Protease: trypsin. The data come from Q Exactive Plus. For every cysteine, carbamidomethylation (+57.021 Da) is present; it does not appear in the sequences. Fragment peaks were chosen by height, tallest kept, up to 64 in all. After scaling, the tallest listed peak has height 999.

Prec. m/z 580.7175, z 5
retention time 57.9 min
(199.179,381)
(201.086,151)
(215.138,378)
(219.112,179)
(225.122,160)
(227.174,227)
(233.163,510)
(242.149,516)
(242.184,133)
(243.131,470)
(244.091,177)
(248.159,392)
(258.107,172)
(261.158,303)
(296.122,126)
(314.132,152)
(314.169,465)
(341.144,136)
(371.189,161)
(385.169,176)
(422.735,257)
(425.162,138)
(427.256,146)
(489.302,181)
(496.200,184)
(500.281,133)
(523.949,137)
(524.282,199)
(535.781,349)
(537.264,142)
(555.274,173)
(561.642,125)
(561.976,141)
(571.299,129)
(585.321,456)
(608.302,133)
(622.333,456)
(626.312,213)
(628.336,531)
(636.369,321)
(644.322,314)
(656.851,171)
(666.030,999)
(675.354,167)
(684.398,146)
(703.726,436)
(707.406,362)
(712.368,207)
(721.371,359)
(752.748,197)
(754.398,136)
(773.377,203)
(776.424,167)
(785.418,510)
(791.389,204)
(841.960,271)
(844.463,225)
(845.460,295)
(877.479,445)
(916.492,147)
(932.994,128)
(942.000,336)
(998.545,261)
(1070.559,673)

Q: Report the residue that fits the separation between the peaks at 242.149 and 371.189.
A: Spacing 129.040 -> glutamate (E), residue mass 129.043.

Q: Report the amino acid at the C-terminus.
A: Lysine, K.

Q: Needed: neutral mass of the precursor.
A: The expression (m/z − 1.00728) × 5 evaluates to 2898.551 Da.

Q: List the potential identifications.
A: LQETTAFLLEALKENKPEHAFLQTK
Certainty: confident, 99%

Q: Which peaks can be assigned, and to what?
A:
mz,ion
199.179,internal LL-CO
201.086,internal EA
215.138,internal LE-CO
219.112,internal AF
225.122,b(2)-NH3+
227.174,internal LL
233.163,internal FL-CO
242.149,b(2)+
242.184,internal LK
243.131,internal LE
244.091,internal EN
248.159,y(2)+
258.107,internal QE
261.158,internal FL
314.169,internal LEA
371.189,b(3)+
422.735,y(7)++
427.256,internal LLEA
489.302,y(4)+
500.281,internal KENK
523.949,y(13)+++
524.282,y(13)+++ iso1
535.781,y(9)++
555.274,b(5)-H2O+
561.642,y(14)+++
561.976,y(14)+++ iso1
585.321,y(15)+++
626.312,b(6)-H2O+
628.336,y(16)+++
636.369,y(5)+
644.322,b(6)+
656.851,y(11)++
666.030,y(17)+++
703.726,y(18)+++
707.406,y(6)+
712.368,y(12)-H2O++
721.371,y(12)++
752.748,y(19)+++
773.377,b(7)-H2O+
776.424,y(20)+++
785.418,y(13)++
791.389,b(7)+
841.960,y(14)++
844.463,y(7)+
877.479,y(15)++
932.994,y(16)-H2O++
942.000,y(16)++
998.545,y(17)++
1070.559,y(9)+

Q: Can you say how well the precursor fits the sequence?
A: Error in ppm: +0.7 (calculated m/z 580.7171).

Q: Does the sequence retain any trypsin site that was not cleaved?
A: 1: after K13.

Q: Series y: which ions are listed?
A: y2, y4, y5, y6, y7, y9, y11, y12, y13, y14, y15, y16, y17, y18, y19 and y20.